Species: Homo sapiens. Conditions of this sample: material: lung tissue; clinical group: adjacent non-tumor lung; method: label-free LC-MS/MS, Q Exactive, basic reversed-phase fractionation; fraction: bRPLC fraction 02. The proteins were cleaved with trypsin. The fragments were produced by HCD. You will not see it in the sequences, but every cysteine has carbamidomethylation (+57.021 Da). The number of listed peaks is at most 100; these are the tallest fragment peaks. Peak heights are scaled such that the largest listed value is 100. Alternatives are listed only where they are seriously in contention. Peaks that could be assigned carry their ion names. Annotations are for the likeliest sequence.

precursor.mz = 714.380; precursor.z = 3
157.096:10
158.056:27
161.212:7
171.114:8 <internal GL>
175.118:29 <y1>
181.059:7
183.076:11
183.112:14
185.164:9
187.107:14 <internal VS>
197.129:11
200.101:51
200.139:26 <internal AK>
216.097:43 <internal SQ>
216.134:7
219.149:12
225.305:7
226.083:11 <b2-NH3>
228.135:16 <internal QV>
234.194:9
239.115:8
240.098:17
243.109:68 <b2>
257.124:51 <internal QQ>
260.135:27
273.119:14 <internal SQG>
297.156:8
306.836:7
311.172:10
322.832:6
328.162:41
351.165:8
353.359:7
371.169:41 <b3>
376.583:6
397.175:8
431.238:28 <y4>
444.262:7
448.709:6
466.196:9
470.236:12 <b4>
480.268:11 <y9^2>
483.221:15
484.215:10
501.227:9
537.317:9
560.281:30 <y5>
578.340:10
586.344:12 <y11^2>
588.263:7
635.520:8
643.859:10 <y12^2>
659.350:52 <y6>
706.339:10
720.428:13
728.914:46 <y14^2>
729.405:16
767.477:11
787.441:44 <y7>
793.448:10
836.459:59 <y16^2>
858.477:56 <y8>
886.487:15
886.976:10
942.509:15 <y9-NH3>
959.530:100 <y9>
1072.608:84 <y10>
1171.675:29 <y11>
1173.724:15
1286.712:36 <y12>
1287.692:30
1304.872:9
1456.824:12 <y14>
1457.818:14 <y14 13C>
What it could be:
1) (carb)-AQQVSQGLDVLTAKVENAAR	99%
Modifications: carbamylation on the N-terminus
Backbone bonds with an ion: 14 of 19
Taxon: Homo sapiens
Residues the ladder does not order: A1-Q2, S5-Q6, G7-L8, N17-A19